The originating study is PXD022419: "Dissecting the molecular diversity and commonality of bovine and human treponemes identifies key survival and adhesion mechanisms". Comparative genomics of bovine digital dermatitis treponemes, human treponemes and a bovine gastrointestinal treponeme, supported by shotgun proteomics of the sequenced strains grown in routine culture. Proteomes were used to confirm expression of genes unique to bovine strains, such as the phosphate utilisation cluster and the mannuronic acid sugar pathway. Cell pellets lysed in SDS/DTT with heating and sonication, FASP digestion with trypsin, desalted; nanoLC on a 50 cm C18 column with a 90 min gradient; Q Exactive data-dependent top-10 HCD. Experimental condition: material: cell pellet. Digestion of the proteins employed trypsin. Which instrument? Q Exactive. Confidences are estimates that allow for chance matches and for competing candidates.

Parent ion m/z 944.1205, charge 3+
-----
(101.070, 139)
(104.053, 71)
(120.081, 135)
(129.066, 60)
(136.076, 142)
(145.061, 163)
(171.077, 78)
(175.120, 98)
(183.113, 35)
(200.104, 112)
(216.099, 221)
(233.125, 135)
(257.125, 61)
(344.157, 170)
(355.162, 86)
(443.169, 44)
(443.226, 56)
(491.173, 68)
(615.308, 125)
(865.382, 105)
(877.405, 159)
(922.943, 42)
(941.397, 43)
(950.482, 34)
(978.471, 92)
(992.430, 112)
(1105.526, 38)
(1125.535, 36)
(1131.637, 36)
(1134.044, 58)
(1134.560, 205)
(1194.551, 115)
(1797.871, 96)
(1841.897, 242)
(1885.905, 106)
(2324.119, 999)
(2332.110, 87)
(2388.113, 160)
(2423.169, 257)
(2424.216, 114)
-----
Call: SGAQVGPAFRPITSEYLDFDEVM(ox)ER (high)
Modifications: oxidation on M23 | Formula: C124H188N32O42S | Precursor error: +4.1 ppm | Backbone bonds with an ion: 6 of 24 | Protein: Formate acetyltransferase (pflB, A0AAE6IX37) | Residues: 445-469 | Observed mass: 2829.340 Da
Ions assigned:
-----
(101.070, 139) "immonium Q"
(104.053, 71) "immonium M"
(120.081, 135) "immonium F"
(129.066, 60) "none"
(136.076, 142) "immonium Y"
(145.061, 163) "b2"
(171.077, 78) "none"
(175.120, 98) "y1"
(183.113, 35) "none"
(200.104, 112) "none"
(216.099, 221) "b3"
(233.125, 135) "none"
(257.125, 61) "internal GAQ"
(344.157, 170) "b4"
(355.162, 86) "none"
(443.169, 44) "none"
(443.226, 56) "b5"
(491.173, 68) "none"
(615.308, 125) "y5-CH4SO"
(865.382, 105) "none"
(877.405, 159) "y7-CH4SO"
(922.943, 42) "none"
(941.397, 43) "y7"
(950.482, 34) "none"
(978.471, 92) "none"
(992.430, 112) "y8-CH4SO"
(1105.526, 38) "y9-CH4SO"
(1125.535, 36) "none"
(1131.637, 36) "none"
(1134.044, 58) "none"
(1134.560, 205) "none"
(1194.551, 115) "y20^2"
(1797.871, 96) "none"
(1841.897, 242) "none"
(1885.905, 106) "none"
(2324.119, 999) "y20-CH4SO"
(2332.110, 87) "none"
(2388.113, 160) "y20"
(2423.169, 257) "none"
(2424.216, 114) "none"
-----